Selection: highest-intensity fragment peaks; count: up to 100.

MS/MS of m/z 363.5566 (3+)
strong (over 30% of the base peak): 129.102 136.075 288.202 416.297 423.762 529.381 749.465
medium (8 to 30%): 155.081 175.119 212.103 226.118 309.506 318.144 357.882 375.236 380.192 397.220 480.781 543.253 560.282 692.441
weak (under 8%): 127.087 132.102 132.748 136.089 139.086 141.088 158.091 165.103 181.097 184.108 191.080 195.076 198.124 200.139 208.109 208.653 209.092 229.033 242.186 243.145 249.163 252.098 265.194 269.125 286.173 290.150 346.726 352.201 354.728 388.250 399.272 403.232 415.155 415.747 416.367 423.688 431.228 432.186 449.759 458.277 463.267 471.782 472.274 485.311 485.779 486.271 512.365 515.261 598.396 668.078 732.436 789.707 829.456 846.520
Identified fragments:
  175.119 y1
  288.202 y2
  416.297 y3
  208.653 y3 2+
  529.381 y4
  265.194 y4 2+
  692.441 y5
  346.726 y5 2+
  749.465 y6
  375.236 y6 2+
  846.520 y7
  423.762 y7 2+
  480.781 y8 2+
  243.145 b2
  397.220 b4
  560.282 b5
  158.091 y1-NH3
  399.272 y3-NH3
  200.139 y3-NH3 2+
  732.436 y6-NH3
  472.274 y8-NH3 2+
  226.118 b2-NH3
  380.192 b4-NH3
  543.253 b5-NH3
  357.882 prec-NH3 3+
  127.087 internal PG-CO
  155.081 internal PG
  184.108 internal NP-CO
  212.103 internal NP
  242.186 internal IK
  269.125 internal NPG
  318.144 internal PGY
  431.228 internal PGYI
  432.186 internal NPGY
  136.075 imm. Y
Best candidate: KNPGYIKLR
Confidence: 99%
Other contenders: -
Modified residues: none
Chemical formula: C50H85N15O12
Mass error: -2.1 ppm
Share of listed intensity explained: 74%
Bond coverage: 8 of 8
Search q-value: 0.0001
From protein: Prohibitin-2 (PHB2, Q99623)
Protein positions: 244-252
Species: Homo sapiens
Precursor neutral mass: 1087.648 Da
Residues whose order the peaks leave open: none

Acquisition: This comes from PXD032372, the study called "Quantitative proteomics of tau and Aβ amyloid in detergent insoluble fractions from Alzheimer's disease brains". The origin of the sample is Homo sapiens. enzyme=Lys-N. Recorded with HCD fragmentation (instrument: Orbitrap Eclipse).